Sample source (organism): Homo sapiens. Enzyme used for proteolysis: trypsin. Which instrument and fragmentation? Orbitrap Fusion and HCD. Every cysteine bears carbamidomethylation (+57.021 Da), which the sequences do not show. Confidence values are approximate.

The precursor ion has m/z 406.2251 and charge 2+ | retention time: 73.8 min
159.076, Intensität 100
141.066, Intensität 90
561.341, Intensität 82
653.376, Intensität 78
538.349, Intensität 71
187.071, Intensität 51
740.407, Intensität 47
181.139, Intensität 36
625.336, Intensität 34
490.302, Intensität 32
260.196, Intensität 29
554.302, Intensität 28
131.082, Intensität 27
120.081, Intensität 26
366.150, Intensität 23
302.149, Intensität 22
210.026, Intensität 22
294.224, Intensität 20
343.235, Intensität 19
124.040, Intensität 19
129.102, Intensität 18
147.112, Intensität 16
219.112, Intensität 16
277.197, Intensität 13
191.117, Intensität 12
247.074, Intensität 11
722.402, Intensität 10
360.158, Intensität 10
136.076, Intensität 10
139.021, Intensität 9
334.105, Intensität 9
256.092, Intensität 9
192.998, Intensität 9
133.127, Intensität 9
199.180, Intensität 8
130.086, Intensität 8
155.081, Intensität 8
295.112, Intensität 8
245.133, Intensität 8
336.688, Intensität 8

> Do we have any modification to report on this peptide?
Yes, the peptide carries a heavy SILAC label on R7.

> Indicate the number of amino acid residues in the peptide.
Its length is 7 residues.

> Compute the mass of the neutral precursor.
Result 810.436 Da; calc: (m/z − 1.00728) × 2.

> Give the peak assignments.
[(181.139, "y1 +R(+6)"), (294.224, "y2 +I"), (538.349, "y4 +ML"), (653.376, "y5 +D"), (740.407, "y6 +S"), (159.076, "b2 +AS"), (277.197, "y2-NH3"), (722.402, "y6-H2O"), (141.066, "b2-H2O"), (256.092, "b3-H2O"), (131.082, "a2"), (245.133, "int ML"), (247.074, "int DM"), (334.105, "int SDM"), (360.158, "int DML")]

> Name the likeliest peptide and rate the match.
  ASDMLIR(+6) (confidence 99%)